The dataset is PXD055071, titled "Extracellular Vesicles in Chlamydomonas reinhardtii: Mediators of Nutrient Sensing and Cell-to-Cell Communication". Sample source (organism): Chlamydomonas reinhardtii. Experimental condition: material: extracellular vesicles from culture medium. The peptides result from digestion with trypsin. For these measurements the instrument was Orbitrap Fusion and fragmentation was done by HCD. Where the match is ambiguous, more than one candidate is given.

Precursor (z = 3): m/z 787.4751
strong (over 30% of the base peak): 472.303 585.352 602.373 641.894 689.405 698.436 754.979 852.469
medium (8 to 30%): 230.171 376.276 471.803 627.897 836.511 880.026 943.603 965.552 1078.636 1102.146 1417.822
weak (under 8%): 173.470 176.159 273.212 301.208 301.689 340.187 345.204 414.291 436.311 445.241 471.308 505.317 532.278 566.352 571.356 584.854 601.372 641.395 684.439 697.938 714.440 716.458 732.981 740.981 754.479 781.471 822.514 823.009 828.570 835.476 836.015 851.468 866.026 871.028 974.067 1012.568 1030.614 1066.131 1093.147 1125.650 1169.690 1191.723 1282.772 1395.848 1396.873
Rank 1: [TMT6plex]-ALGK[TMT6plex]DPEIILYSPEK[TMT6plex]
P(correct): 0.99
Calculated mass: 2359.3971 Da
Matched intensity: 84%
Bond coverage: 12 of 14
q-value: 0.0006
Stretches of unproven order: G3-K4, P6-E7
Ions assigned:
230.171,tag ion
273.212,a1
301.208,b1
301.689,y3++
340.187,internal PEI
345.204,y4++
376.276,y1
414.291,b2
472.303,b5++
505.317,y2
566.352,internal PEIIL
585.352,b7++
602.373,y3
641.894,b8++
689.405,y4
698.436,b9++
754.979,b10++
781.471,prec-H2O+++
828.570,b4
836.511,b11++
852.469,y5
871.028,b12-H2O++
880.026,b12++
943.603,b5
965.552,y6
974.067,y13++
1030.614,y14++
1078.636,y7
1169.690,b7
1191.723,y8
1282.772,b8
1417.822,y10